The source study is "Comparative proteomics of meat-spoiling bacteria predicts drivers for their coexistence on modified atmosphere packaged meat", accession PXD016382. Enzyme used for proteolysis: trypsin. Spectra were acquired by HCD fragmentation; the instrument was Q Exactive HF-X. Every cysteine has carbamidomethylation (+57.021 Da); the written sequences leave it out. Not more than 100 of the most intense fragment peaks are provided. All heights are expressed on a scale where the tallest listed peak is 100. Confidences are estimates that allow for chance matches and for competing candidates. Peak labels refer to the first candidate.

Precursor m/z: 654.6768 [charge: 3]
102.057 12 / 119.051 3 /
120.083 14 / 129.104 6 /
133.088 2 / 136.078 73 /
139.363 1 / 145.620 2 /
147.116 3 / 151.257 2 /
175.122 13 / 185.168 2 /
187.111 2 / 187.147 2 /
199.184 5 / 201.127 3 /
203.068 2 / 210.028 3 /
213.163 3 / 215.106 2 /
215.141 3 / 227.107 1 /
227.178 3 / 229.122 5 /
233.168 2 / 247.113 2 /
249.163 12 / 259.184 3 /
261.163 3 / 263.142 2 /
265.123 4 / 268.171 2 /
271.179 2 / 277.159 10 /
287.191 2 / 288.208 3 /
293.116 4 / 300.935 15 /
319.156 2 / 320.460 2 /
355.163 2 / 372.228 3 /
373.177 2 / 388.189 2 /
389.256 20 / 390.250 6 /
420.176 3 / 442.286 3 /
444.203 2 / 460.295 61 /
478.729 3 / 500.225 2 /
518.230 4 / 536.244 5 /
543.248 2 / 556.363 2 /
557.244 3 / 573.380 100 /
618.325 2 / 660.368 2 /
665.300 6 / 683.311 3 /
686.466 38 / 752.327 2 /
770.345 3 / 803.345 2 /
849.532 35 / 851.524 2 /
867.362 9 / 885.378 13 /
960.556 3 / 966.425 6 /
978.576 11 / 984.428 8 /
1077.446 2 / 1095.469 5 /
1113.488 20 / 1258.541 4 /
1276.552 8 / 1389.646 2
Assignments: y1 at 175.122, y2 at 288.208, y3 at 389.256, y4 at 460.295, y5 at 573.380, y5++ at 287.191, y6 at 686.466, y7 at 849.532, y8 at 978.576, b3 at 373.177, b4 at 536.244, b5 at 683.311, b6 at 770.345, b7 at 885.378, b9 at 1113.488, b9++ at 557.244, b10 at 1276.552, b11 at 1389.646, y2-NH3 at 271.179, y3-NH3 at 372.228, y4-H2O at 442.286, y8-H2O at 960.556, b3-H2O at 355.163, b4-H2O at 518.230, b5-H2O at 665.300, b6-H2O at 752.327, b7-H2O at 867.362, b8-H2O at 966.425, b9-H2O at 1095.469, b10-H2O at 1258.541, a1 at 102.057, int DV-CO at 187.111, int TI-CO at 187.147, int II-CO at 199.184, int VE-CO at 201.127, int SD at 203.068, int DV at 215.106, int TI at 215.141, int II at 227.178, int VE at 229.122, int YI-CO at 249.163, int EY-CO at 265.123, int YI at 277.159, int EY at 293.116, immonium F at 120.083, immonium Y at 136.078
Proposed peptide: EDKYFSDVEYIIATIR
ID confidence: firm
Calculated mass: 1960.9782 Da
Mass error: +15.5 ppm
Order not shown by the fragments: E1-K3